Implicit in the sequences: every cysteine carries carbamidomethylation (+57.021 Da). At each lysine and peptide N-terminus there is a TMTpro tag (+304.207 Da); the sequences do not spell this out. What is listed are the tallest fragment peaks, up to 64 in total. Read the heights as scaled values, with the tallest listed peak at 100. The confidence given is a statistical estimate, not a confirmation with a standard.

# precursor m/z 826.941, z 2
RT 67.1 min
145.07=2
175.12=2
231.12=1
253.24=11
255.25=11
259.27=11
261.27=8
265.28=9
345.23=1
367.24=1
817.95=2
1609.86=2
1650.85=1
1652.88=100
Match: TASGSSVTSLEGPR 60%; alternatively anything else 40%
Assignments: 175.12 y1 | 817.95 prec-H2O^2 | 1652.88 prec

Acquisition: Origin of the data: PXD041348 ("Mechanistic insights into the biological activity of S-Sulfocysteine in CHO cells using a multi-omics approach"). The sample material stems from Cricetulus griseus. Experimental condition: run type: fraction series; strain: CHO-K1 GS; material: cells; extract: tryptic peptides, high pH reversed-phase fraction; fraction: fraction 2. The proteins were cleaved with trypsin. Tandem mass spectra were obtained on timsTOF Pro.